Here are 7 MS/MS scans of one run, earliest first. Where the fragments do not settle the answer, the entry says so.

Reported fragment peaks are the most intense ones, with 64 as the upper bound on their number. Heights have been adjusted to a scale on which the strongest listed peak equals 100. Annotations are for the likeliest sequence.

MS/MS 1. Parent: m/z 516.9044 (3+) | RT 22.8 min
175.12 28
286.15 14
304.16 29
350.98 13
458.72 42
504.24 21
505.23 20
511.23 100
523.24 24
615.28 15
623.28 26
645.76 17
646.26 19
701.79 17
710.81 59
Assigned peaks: 175.12 [y1 +R]; 304.16 [y2 +E]; 504.24 [y4 +AE]; 458.72 [b7^2]; 523.24 [b8^2 +E]; 623.28 [b10^2 +AE]; 286.15 [y2-H2O]; 615.28 [y5-H2O]; 511.23 [precursor-NH3^3]
Candidate: RVQHELEEAEER + an aluminium ion in place of three protons (+23.958 Da) (site open) (confidence 0.40); something else (confidence 0.60)

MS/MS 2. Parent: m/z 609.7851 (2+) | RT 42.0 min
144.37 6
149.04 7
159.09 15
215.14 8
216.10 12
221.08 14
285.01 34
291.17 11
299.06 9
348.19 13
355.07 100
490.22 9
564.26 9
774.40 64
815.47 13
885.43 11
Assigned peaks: 291.17 [y3 +GSK]; 348.19 [y4 +G]; 564.26 [y6 +TD]; 774.40 [y8 +PL]; 885.43 [y9-H2O]; 159.09 [imm(W)]
Candidate: WEEPLTDGGSK (confidence 0.90)

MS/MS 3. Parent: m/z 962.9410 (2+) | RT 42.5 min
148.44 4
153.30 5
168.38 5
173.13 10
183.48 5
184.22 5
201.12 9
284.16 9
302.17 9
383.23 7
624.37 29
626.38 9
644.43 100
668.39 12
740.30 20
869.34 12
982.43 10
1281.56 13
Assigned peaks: 740.30 [y6]; 869.34 [y7 +E]; 982.43 [y8 +L]; 1281.56 [y11 +ANN]; 201.12 [b2 +TV]; 302.17 [b3 +T]; 284.16 [b3-H2O]; 383.23 [b4-H2O]; 173.13 [a2]
Candidate: TVTVENANNLEC[+57.0215]SSC[+57.0215]VK (confidence 0.90)

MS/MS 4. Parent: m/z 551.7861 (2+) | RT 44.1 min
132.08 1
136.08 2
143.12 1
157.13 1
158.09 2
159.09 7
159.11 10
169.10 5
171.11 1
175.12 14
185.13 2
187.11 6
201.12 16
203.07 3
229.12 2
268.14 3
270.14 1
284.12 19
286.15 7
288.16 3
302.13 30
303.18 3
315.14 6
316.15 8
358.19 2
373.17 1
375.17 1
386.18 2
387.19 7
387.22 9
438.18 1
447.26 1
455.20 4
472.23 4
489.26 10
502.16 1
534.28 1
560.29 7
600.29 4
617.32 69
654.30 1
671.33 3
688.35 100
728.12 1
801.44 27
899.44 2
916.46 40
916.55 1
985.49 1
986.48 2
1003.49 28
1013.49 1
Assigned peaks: 175.12 [y1 +R]; 303.18 [y2 +Q]; 489.26 [y3 +W]; 560.29 [y4 +A]; 617.32 [y5 +G]; 688.35 [y6 +A]; 801.44 [y7 +I]; 916.46 [y8 +D]; 1003.49 [y9 +S]; 187.11 [b2 +VS]; 302.13 [b3 +D]; 158.09 [y1-NH3]; 286.15 [y2-NH3]; 472.23 [y3-NH3]; 600.29 [y5-NH3]; 671.33 [y6-NH3]; 899.44 [y8-NH3]; 985.49 [y9-H2O]; 169.10 [b2-H2O]; 284.12 [b3-H2O]; 159.11 [a2]; 157.13 [internal IA-CO]; 185.13 [internal IA]; 201.12 [internal DI-CO]; 203.07 [internal SD]; 229.12 [internal DI]; 315.14 [internal WQ]; 316.15 [internal SDI]; 386.18 [internal AWQ]; 387.19 [internal SDIA]; 159.09 [imm(W)]
Candidate: VSDIAGAWQR (confidence 0.99)

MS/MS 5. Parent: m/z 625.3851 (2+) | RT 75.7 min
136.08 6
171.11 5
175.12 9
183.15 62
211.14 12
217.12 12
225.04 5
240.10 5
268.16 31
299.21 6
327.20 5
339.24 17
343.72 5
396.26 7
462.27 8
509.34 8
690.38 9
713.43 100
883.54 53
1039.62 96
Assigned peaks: 175.12 [y1 +R]; 713.43 [y6]; 883.54 [y8 +GI]; 1039.62 [y10 +GV]; 211.14 [b2 +PI]; 268.16 [b3 +G]; 183.15 [a2]; 171.11 [internal IG]; 327.20 [internal IGVG]
Candidate: PIGVGIPTINLR (confidence 0.90)

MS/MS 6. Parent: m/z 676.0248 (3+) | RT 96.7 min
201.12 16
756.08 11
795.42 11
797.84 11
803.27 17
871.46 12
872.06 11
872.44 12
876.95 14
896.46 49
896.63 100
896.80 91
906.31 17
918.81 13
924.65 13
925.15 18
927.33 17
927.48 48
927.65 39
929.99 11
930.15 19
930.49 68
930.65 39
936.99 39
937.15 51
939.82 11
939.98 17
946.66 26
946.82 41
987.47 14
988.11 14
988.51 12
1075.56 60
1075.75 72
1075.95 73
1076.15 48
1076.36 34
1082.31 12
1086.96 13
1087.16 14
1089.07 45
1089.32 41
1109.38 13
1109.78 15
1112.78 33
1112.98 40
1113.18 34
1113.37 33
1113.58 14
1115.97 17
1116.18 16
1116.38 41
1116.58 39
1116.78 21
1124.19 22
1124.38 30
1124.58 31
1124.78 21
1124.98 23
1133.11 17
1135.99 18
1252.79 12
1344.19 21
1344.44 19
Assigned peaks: 872.44 [y6]; 987.47 [y7 +D]; 795.42 [b7-H2O]; 201.12 [a2]
Candidate: DLLELQTLIDVH[+57.0215]FEQR (confidence 0.30); DLLELQTLIDVHFE[+57.0215]QR (confidence 0.05); something else (confidence 0.65)
These differ only in where the modification sits.

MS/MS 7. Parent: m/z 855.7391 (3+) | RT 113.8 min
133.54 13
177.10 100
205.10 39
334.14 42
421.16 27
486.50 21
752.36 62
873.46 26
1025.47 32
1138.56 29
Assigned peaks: 752.36 [y6]; 1025.47 [y8 +C[+57.0215]I]; 1138.56 [y9 +L]; 205.10 [b2 +GF]; 334.14 [b3 +E]; 177.10 [a2]
Candidate: GFEIFDFNSLEQLC[+57.0215]INFTNEK (confidence 0.90)

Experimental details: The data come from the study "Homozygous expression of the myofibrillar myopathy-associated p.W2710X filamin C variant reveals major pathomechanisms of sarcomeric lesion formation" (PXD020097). The sample under study is from Mus musculus. The study examines homozygous knock-in mice carrying the myofibrillar myopathy-associated filamin C p.W2711X truncation to uncover mechanisms of sarcomeric lesion formation. Type I and type II fibers were laser-microdissected from soleus muscle of homozygous and wild-type mice and compared by label-free spectral-counting proteomics. Laser microdissection of type I and II soleus fiber sarcoplasm; formic acid lysis, reduction/alkylation, tryptic digestion; ~200 ng peptides on UltiMate 3000 nano LC coupled to Q Exactive, label-free DDA; Mascot search, spectral counting. The protease here was trypsin. Instrument used: Q Exactive.